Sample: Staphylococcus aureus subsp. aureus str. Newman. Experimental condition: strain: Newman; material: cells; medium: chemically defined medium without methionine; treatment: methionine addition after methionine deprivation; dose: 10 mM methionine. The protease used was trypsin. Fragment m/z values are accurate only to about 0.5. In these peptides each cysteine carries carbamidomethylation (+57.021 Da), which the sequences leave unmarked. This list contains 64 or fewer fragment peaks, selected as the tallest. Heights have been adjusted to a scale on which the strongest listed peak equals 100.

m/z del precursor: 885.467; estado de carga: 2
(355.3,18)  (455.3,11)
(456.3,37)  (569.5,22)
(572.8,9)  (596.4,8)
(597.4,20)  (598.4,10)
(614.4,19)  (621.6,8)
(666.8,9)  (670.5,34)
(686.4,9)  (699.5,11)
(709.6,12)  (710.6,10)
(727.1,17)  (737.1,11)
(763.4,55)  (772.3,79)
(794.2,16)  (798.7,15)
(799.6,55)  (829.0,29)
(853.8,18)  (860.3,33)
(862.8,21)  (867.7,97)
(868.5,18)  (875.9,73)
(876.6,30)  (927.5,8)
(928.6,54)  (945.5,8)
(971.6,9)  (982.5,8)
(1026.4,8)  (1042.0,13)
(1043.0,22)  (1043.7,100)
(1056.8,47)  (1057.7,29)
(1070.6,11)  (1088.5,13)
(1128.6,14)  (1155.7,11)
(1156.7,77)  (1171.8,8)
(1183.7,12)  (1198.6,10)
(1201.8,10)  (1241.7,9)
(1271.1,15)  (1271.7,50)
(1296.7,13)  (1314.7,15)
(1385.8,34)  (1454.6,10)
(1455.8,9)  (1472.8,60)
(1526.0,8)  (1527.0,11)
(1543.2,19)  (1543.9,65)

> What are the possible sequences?
1. IIASNDLDEETITSLK[Label:13C(6)15N(2)] [0.99]

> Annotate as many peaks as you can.
355.3: y3, 456.3: y4, 569.5: y5, 596.4: b6-H2O, 597.4: b6-NH3, 598.4: b6-NH3 iso1, 614.4: b6, 670.5: y6, 699.5: a7, 737.1: y13^2, 772.3: y14^2, 799.6: y7, 829.0: y15^2, 876.6: p-H2O^2, 928.6: y8, 971.6: b9, 1026.4: y9-NH3, 1043.7: y9, 1156.7: y10, 1183.7: b11-H2O, 1271.7: y11, 1296.7: b12-H2O, 1314.7: b12, 1385.8: y12, 1472.8: y13, 1543.9: y14